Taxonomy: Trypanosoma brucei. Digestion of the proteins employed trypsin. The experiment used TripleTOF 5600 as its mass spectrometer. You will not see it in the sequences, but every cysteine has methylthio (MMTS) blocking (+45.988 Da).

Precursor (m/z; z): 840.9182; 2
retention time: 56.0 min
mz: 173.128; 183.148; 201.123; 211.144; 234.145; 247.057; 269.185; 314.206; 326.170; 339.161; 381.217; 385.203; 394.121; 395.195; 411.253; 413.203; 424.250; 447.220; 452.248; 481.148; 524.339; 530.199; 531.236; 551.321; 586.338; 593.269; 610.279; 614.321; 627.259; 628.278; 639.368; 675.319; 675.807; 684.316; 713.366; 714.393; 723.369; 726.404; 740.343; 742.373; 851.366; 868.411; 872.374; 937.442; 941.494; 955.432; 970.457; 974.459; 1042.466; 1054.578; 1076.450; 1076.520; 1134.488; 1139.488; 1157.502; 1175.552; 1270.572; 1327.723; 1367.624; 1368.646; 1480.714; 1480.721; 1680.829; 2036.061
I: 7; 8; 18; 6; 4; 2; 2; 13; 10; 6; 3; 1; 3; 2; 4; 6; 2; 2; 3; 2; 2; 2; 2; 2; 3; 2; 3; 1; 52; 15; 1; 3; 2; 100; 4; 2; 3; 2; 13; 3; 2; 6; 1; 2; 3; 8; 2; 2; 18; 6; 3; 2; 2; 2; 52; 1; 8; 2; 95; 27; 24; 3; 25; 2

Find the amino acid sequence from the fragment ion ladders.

The precursor sits at m/z 840.9182 with charge 2+, so the neutral mass is 1679.822 Da.

Starting from water plus a proton (19.018), the y series reads from the C-terminus:
y2 234.145: +215.127 = a mass that would fit K + S
y3 381.217: +147.072 = F
y4 530.199: +148.982 = C(+45.99)
y5 627.259: +97.060 = P
y6 740.343: +113.084 = L/I
y7 868.411: +128.068 = Q
y8 955.432: +87.021 = S
y9 1042.466: +87.034 = S
y10 1157.502: +115.036 = D
y11 1270.572: +113.070 = L/I
y12 1367.624: +97.052 = P
y13 1480.714: +113.090 = L/I
Intact peptide (MH+) less the final y ion: 200.12 = a mass that would fit L/I + S, or T + V

We read the b series from the N-terminus, starting from a proton (1.007):
b2 201.123: +200.116 = a mass that would fit L/I + S, or T + V
b3 314.206: +113.083 = L/I
b4 411.253: +97.047 = P
b5 524.339: +113.086 = L/I
b6 639.368: +115.029 = D
b7 726.404: +87.036 = S
b9 941.494: +215.090 = a mass that would fit N + T, or Q + S
b10 1054.578: +113.084 = L/I

Together the steps give (200.116 Da)LPLDSSQLPCF(215.127 Da), with each open stretch written as its mass. Mass does not tell L from I, so L stands for either.

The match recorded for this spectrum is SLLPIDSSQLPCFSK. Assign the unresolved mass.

- SL: calculated 200.116, observed 200.116
- SK: calculated 215.127, observed 215.127
Peptide mass: 1679.826 Da (calculated).

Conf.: 99%
Fragment assignments: y2 +SK (234.145) | y3 +F (381.217) | y4 +C (530.199) | y5 +P (627.259) | y6 +L (740.343) | y7 +Q (868.411) | y8 +S (955.432) | y9 +S (1042.466) | y10 +D (1157.502) | y11 +I (1270.572) | y12 +P (1367.624) | y12^2+ (684.316) | y13 +L (1480.714) | b2 +SL (201.123) | b3 +L (314.206) | b4 +P (411.253) | b5 +I (524.339) | b6 +D (639.368) | b7 +S (726.404) | b9 +SQ (941.494) | b10 +L (1054.578) | y7-NH3 (851.366) | y10-H2O (1139.488) | y12-H2O^2+ (675.319) | y12-NH3^2+ (675.807) | a2 (173.128) | precursor (1680.829) | int(LP-CO) (183.148) | int(LP) (211.144) | int(PC) (247.057) | int(PID) (326.170) | int(PCF) (394.121) | int(PIDS) (413.203) | int(PCFS) (481.148) | y12 13C (1368.646)